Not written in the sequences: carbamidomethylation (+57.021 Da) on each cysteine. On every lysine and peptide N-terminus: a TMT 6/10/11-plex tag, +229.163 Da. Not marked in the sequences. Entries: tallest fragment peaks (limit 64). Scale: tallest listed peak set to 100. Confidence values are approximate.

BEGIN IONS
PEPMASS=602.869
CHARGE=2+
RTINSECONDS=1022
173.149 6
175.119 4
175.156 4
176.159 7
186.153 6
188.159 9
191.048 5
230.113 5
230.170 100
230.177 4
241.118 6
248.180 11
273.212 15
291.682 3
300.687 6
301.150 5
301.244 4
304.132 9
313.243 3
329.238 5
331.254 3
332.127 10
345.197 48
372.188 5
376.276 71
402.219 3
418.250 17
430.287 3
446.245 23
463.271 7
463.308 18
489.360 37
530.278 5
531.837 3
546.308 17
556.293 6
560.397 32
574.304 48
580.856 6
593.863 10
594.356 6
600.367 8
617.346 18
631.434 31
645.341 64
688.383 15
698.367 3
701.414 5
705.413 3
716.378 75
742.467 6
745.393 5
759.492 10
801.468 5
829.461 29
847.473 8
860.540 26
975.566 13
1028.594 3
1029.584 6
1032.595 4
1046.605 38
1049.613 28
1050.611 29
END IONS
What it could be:
1. DTQAAIK | firm
PTMs: only the fixed ones; Calculated monoisotopic mass: 1203.7229 Da; Cleavages seen: 6 of 6; Measured neutral mass: 1203.723 Da
Peak identities:
230.113: TQ internal
230.170: tag ion
301.150: TQA internal
345.197: b1
372.188: TQAA internal
376.276: y1
418.250: a2
446.245: b2
489.360: y2
546.308: a3
556.293: b3-H2O
560.397: y3
574.304: b3
593.863: precursor-H2O++
594.356: precursor-NH3++
617.346: a4
631.434: y4
645.341: b4
688.383: a5
698.367: b5-H2O
716.378: b5
742.467: y5-NH3
759.492: y5
801.468: a6
829.461: b6
860.540: y6

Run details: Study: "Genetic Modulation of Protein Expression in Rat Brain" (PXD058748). Source organism: Rattus norvegicus. Recorded for this sample: material: whole brain. Digestion of the proteins employed trypsin. The mass spectrometer used was Orbitrap Fusion, with HCD as the fragmentation method.